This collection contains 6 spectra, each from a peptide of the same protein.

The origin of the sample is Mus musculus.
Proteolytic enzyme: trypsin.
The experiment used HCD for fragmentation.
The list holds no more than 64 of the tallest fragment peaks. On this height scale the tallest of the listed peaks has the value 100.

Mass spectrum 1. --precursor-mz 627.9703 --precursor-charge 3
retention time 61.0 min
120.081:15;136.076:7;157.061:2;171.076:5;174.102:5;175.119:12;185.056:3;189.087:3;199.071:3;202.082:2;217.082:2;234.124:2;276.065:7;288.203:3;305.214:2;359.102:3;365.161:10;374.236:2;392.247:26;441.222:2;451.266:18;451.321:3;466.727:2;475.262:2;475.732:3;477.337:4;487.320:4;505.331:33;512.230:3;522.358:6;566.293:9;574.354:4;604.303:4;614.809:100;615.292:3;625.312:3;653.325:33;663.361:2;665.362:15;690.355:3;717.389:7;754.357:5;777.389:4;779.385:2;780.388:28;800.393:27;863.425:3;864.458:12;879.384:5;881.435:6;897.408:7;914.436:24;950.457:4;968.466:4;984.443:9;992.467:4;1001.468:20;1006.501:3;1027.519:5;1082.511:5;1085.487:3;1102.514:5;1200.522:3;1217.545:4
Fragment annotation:
y1	175.119
y2	288.203
y3	451.266
y4	566.293
y5	653.325
y6	800.393
y7	914.436
y8	1001.468
y9	1102.514
y10	1217.545
b1	392.247
b2	505.331
b3	665.362
b4	780.388
b5	881.435
b6	968.466
b7	1082.511
y7-NH3	897.408
y8-NH3	984.443
y9-NH3	1085.487
y10-NH3	1200.522
b2-H2O	487.320
b5-H2O	863.425
b6-H2O	950.457
a2	477.337
int(TS-H2O)	171.076
int(TS)	189.087
int(DT-H2O)	199.071
int(SN)	202.082
int(DT)	217.082
int(C[Carbamidomethyl]D)	276.065
imm(F)	120.081
imm(Y)	136.076
tag ion	305.214
Best candidate: [TMTpro]-SIC[Carbamidomethyl]DTSNFSDYIR
Certainty: confident, 99%
Lower-ranked matches: n/a

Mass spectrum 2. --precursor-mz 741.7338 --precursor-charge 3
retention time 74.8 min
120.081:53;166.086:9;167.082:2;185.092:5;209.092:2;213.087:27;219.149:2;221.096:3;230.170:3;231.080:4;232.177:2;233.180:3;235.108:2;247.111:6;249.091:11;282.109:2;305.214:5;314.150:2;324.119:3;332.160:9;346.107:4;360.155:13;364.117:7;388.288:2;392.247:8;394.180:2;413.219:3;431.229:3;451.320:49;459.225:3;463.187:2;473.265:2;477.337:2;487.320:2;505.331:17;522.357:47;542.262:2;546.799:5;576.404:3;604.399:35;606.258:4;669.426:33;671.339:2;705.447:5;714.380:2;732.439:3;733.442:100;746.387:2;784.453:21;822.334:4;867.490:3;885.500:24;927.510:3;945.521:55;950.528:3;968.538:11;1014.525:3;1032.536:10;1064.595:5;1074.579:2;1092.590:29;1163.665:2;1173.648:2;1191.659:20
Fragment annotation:
y1	451.320
y2	522.357
y3	669.426
y4	784.453
y5	885.500
y6	1032.536
b1	392.247
b2	505.331
b3	604.399
b4	733.442
b6	945.521
b7	1092.590
b8	1191.659
y5-H2O	867.490
y6-CH4SO	968.538
y6-H2O	1014.525
b2-H2O	487.320
b6-H2O	927.510
b7-H2O	1074.579
b8-H2O	1173.648
a2	477.337
a3	576.404
a4	705.447
a7	1064.595
a8	1163.665
int(PD-CO)	185.092
int(PD)	213.087
int(M[Oxidation]T-CO)	221.096
int(M[Oxidation]T-H2O)	231.080
int(VM[Oxidation])	247.111
int(M[Oxidation]T)	249.091
int(M[Oxidation]TD-H2O)	346.107
int(PDF)	360.155
int(M[Oxidation]TD)	364.117
int(FVM[Oxidation])	394.180
int(PDFV)	459.225
int(VM[Oxidation]TD)	463.187
int(PDFVM[Oxidation])	606.258
imm(F)	120.081
tag ion	305.214
Best candidate: [TMTpro]-SLVEPDFVM[Oxidation]TDFAK[TMTpro]
Certainty: confident, 99%
Lower-ranked matches: n/a

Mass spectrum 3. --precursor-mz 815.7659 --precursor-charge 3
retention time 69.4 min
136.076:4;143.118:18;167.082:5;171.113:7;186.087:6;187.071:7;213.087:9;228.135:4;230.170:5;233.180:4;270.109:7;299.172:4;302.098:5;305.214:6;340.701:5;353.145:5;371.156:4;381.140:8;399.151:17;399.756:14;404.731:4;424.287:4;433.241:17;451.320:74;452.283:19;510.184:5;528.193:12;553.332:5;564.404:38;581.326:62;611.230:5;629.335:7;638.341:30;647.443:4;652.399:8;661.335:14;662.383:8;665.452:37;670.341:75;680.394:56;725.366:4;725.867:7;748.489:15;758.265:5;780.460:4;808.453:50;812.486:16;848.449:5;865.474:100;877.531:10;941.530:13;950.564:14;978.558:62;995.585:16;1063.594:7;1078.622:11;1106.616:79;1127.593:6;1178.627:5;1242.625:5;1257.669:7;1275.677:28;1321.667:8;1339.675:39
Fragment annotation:
y1	451.320
y2	564.404
y3	665.452
y4	812.486
y5	941.530
y7	1127.593
y8	1242.625
y9	1339.675
y9²⁺	670.341
b1	452.283
b2	581.326
b3	680.394
b4	808.453
b5	865.474
b6	978.558
b7	1106.616
y3-H2O	647.443
y4-CH4SO	748.489
y5-CH4SO	877.531
y7-CH4SO	1063.594
y8-CH4SO	1178.627
y9-CH4SO	1275.677
y9-H2O	1321.667
y9-CH4SO²⁺	638.341
y9-H2O²⁺	661.335
y10-H2O²⁺	725.366
b3-H2O	662.383
b5-NH3	848.449
a1	424.287
a2	553.332
a3	652.399
a4	780.460
a6	950.564
a7	1078.622
int(GL-CO)	143.118
int(GL)	171.113
int(QG)	186.087
int(GE)	187.071
int(PN[Deamidated])	213.087
int(VQ)	228.135
int(PN[Deamidated]G)	270.109
int(QGL)	299.172
int(N[Deamidated]GE)	302.098
int(PN[Deamidated]GE)	399.151
int(PN[Deamidated]GEE)	528.193
tag ion	305.214
y10-H2O²⁺ isotope	725.867
Best candidate: [TMTpro]-FEVQGLQPN[Deamidated]GEEM[Oxidation]TLK[TMTpro]
Certainty: confident, 99%
Lower-ranked matches: n/a

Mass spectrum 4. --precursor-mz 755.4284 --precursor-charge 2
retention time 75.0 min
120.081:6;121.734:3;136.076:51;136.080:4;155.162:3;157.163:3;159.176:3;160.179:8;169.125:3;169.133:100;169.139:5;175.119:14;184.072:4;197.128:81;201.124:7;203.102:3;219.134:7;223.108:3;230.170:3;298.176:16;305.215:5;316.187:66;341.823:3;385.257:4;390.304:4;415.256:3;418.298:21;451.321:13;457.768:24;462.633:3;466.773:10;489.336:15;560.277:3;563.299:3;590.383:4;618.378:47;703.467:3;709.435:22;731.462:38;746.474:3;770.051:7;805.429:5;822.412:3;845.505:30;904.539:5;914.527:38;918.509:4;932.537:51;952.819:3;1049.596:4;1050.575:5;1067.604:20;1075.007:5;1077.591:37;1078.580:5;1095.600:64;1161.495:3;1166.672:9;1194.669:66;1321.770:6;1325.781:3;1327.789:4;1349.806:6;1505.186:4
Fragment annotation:
y2	219.134
y3	316.187
y4	415.256
b1	418.298
b2	489.336
b3	618.378
b4	731.462
b5	845.505
b6	932.537
b7	1095.600
b8	1194.669
y2-H2O	201.124
y3-H2O	298.176
b6-H2O	914.527
b7-H2O	1077.591
b7-NH3	1078.580
a1	390.304
a3	590.383
a4	703.467
a6	904.539
a7	1067.604
a8	1166.672
int(VP-CO)	169.133
int(VP)	197.128
imm(Y)	136.076
tag ion	305.215
Best candidate: [TMTpro]-LAELNSYVPVT
Certainty: confident, 99%
Lower-ranked matches: n/a

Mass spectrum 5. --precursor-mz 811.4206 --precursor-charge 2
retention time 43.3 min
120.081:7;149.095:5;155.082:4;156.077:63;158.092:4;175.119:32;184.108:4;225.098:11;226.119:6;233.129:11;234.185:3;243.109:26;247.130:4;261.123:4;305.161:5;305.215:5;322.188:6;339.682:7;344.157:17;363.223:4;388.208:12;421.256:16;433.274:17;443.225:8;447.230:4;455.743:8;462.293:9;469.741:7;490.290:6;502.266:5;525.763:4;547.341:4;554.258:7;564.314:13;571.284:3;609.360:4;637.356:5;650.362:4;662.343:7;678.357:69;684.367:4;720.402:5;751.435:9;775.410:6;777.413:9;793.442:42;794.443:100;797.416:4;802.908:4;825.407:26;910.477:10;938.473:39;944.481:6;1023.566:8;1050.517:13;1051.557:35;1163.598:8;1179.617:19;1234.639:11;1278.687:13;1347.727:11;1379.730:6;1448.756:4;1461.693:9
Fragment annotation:
y1	156.077
y2	243.109
y3	344.157
y4	443.225
y5	571.284
y6	684.367
y8	944.481
b1	433.274
b2	564.314
b3	678.357
b4	775.410
b5	938.473
b6	1051.557
b7	1179.617
b8	1278.687
b9	1379.730
y2-H2O	225.098
y5-NH3	554.258
b10-H2O	1448.756
a3	650.362
a5	910.477
a6	1023.566
parent-NH3²⁺	802.908
int(PY-CO)	233.129
int(PY)	261.123
int(PYIQ)	502.266
tag ion	305.215
Best candidate: [TMTpro]-QMNPYIQVTSH
Certainty: confident, 99%
Lower-ranked matches: n/a

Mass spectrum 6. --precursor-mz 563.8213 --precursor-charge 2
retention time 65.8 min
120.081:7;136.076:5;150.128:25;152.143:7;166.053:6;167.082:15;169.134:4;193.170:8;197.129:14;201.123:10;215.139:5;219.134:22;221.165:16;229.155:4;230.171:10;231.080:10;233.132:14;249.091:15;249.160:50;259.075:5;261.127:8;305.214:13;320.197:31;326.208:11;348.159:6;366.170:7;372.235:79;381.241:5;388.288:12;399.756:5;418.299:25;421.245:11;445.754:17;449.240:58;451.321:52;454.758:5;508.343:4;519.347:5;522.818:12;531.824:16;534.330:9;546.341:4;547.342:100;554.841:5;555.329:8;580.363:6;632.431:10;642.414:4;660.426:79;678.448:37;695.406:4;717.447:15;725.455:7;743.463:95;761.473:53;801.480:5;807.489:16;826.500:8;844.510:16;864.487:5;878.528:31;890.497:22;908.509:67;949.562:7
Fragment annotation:
y2	219.134
y3	366.170
b1	418.299
b2	547.342
b3	660.426
b4	761.473
b5	908.509
y2-H2O	201.123
y3-H2O	348.159
b3-H2O	642.414
b4-H2O	743.463
b5-CH4SO	844.510
b5-H2O	890.497
a2	519.347
a3	632.431
parent-CH4SO²⁺	531.824
int(IT-H2O)	197.129
int(IT)	215.139
int(TM[Oxidation]-H2O)	231.080
int(M[Oxidation]L-CO)	233.132
int(TM[Oxidation])	249.091
int(M[Oxidation]L)	261.127
tag ion	305.214
Best candidate: [TMTpro]-LEITM[Oxidation]LS
Certainty: confident, 98%
Lower-ranked matches: n/a

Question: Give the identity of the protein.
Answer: Ubiquitin-like modifier-activating enzyme 1 (Uba1, Q02053).

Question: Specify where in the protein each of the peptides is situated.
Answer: LAELNSYVPVT (135-145), SICDTSNFSDYIR (276-288), SLVEPDFVMTDFAK (309-322), QMNPYIQVTSH (538-548), FEVQGLQPNGEEMTLK (958-973), LEITMLS (985-991).

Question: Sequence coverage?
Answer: Out of 1058 residues, 72; that is 7%.